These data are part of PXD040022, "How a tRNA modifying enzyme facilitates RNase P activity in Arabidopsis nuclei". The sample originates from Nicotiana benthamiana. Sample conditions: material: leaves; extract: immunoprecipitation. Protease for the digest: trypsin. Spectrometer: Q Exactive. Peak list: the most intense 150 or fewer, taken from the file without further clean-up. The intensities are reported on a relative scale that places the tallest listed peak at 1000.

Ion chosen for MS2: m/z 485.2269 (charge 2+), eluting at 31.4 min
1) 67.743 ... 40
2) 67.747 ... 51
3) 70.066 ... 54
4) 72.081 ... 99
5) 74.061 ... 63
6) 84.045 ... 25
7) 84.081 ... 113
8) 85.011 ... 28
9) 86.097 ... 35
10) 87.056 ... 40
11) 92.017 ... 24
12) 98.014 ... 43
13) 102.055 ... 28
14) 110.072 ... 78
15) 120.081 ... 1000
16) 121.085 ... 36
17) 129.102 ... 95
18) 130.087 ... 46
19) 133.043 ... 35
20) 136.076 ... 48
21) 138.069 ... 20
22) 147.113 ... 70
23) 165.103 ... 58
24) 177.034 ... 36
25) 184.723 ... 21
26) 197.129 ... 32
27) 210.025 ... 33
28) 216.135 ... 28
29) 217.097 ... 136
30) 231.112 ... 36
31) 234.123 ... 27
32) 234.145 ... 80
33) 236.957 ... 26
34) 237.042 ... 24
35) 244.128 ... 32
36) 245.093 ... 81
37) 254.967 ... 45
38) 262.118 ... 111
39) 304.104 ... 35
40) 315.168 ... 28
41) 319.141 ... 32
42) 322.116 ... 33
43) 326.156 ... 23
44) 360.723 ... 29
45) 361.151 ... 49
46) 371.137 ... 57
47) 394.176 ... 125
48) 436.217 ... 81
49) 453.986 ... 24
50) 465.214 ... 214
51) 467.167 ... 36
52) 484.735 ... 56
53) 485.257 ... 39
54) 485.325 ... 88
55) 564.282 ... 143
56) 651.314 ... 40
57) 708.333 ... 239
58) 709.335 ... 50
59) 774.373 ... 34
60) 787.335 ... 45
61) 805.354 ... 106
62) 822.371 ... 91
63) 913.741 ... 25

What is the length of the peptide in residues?
The peptide is 9 residues long.

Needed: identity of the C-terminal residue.
It is lysine (K).

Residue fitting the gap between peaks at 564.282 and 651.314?
Peak-to-peak difference 87.032; matches serine (S), residue mass 87.032.

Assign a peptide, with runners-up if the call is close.
FNGSVAC(+57.02)SK [almost certain, 99%]

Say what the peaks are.
72.08 -> immonium V; 84.08 -> immonium K-NH3; 87.06 -> immonium N; 120.08 -> immonium F; 121.09 -> immonium F M+1; 129.10 -> y1-H2O; 130.09 -> y1-NH3; 133.04 -> immonium C(cam); 147.11 -> y1; 216.14 -> y2-H2O; 234.12 -> a2; 234.15 -> y2; 244.13 -> internal-GSV; 245.09 -> b2-NH3; 262.12 -> b2; 315.17 -> internal-GSVA; 319.14 -> b3; 394.18 -> y3; 465.21 -> y4; 564.28 -> y5; 651.31 -> y6; 708.33 -> y7; 709.34 -> y7 M+1; 805.35 -> y8-NH3; 822.37 -> y8

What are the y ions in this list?
y1, y2, y3, y4, y5, y6, y7 and y8.